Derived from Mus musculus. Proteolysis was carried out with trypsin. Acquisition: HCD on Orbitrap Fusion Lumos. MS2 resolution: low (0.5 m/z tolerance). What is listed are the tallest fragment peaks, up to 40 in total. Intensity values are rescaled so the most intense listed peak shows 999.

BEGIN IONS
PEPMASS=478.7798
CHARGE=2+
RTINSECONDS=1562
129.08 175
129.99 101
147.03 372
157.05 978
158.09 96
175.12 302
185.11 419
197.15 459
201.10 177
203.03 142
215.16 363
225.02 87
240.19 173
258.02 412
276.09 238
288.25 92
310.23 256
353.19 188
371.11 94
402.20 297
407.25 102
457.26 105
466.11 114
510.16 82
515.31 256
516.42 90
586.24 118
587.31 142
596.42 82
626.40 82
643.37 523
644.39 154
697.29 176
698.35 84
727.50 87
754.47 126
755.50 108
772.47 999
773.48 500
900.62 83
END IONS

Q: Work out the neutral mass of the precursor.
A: (m/z − 1.00728) × 2 = 955.545 Da.

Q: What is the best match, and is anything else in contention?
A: ALEQINIR, high

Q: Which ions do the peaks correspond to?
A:
m/z 772.47: y6
m/z 157.05: a2 or y1-H2O
m/z 643.37: y5
m/z 773.48: y6 M+1
m/z 185.11: b2
m/z 258.02: y4^2
m/z 175.12: y1
m/z 402.20: y3
m/z 515.31: y4
m/z 644.39: y5 M+1
m/z 754.47: a7 or y6-H2O
m/z 288.25: y2
m/z 516.42: y4 M+1

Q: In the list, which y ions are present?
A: y1, y2, y3, y4, y5 and y6.

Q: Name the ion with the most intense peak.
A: Ion y6 is the peak at m/z 772.47: the last 6 residues (EQINIR), charge 1+.